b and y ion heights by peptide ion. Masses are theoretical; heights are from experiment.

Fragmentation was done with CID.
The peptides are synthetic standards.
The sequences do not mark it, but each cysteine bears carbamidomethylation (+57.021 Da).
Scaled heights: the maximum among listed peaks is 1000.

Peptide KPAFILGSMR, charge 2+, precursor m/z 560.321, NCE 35
175.119 | 20 (y1)
226.155 | 120 (b2)
279.176 | 200 (b5^2+)
297.192 | 30 (b3)
306.159 | 20 (y2)
393.191 | 40 (y3)
444.261 | 90 (b4)
450.213 | 380 (y4)
496.273 | 590 (y9^2+)
563.297 | 150 (y5)
670.429 | 130 (b6)
676.381 | 400 (y6)
727.450 | 20 (b7)
814.482 | 20 (b8)
823.449 | 640 (y7)
894.487 | 600 (y8)
945.523 | 40 (b9)
991.539 | 1000 (y9)

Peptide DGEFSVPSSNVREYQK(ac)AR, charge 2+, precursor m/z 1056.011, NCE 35
707.383 | 30 (y5)
738.881 | 40 (y12^2+)
788.416 | 20 (y13^2+)
831.932 | 10 (y14^2+)
836.426 | 20 (y6)
905.466 | 200 (y15^2+)
969.987 | 10 (y16^2+)
992.527 | 60 (y7)
998.498 | 1000 (y17^2+)
1275.596 | 20 (b12)
1404.639 | 20 (b13)
1476.755 | 10 (y12)
1936.904 | 20 (b17)

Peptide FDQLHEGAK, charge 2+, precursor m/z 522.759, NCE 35
218.150 | 57 (y2)
263.103 | 283 (b2)
271.140 | 57 (y5^2+)
275.171 | 283 (y3)
321.156 | 38 (b5^2+)
385.677 | 189 (b6^2+)
391.161 | 773 (b3)
404.214 | 585 (y4)
414.188 | 283 (b7^2+)
449.225 | 717 (y8^2+)
449.706 | 472 (b8^2+)
504.245 | 981 (b4)
541.273 | 1000 (y5)
641.304 | 415 (b5)
654.357 | 1000 (y6)
770.347 | 340 (b6)
782.416 | 547 (y7)
827.368 | 113 (b7)
897.442 | 208 (y8)
898.405 | 415 (b8)

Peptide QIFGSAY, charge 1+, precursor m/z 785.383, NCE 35
242.150 | 21 (b2)
340.150 | 21 (y3)
389.218 | 129 (b3)
397.172 | 32 (y4)
446.240 | 65 (b4)
533.272 | 312 (b5)
544.240 | 914 (y5)
604.309 | 1000 (b6)
657.324 | 21 (y6)

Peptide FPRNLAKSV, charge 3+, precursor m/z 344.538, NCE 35
118.086 | 10 (y1)
205.118 | 20 (y2)
245.128 | 10 (b2)
258.140 | 20 (b4^2+)
259.171 | 20 (y5^2+)
314.682 | 70 (b5^2+)
333.213 | 70 (y3)
394.243 | 130 (y7^2+)
404.250 | 120 (y4)
414.248 | 50 (b7^2+)
442.769 | 1000 (y8^2+)
457.764 | 60 (b8^2+)
515.273 | 30 (b4)
699.394 | 20 (b6)

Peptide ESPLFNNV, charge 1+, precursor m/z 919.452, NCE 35
346.172 | 20 (y3)
493.241 | 90 (y4)
574.287 | 90 (b5)
688.330 | 60 (b6)
703.377 | 1000 (y6)
802.373 | 190 (b7)

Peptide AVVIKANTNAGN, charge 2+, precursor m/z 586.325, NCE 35
171.113 | 67 (b2)
190.082 | 100 (y2)
261.119 | 133 (y3)
270.181 | 400 (b3)
375.162 | 167 (y4)
383.265 | 400 (b4)
451.738 | 67 (y9^2+)
456.269 | 100 (b9^2+)
476.210 | 367 (y5)
491.788 | 567 (b10^2+)
501.272 | 1000 (y10^2+)
511.360 | 433 (b5)
520.298 | 200 (b11^2+)
550.807 | 200 (y11^2+)
661.290 | 367 (y7)
696.440 | 333 (b7)
789.385 | 600 (y8)
797.488 | 333 (b8)
902.469 | 500 (y9)
911.531 | 300 (b9)
982.568 | 733 (b10)
1001.537 | 333 (y10)
1039.589 | 333 (b11)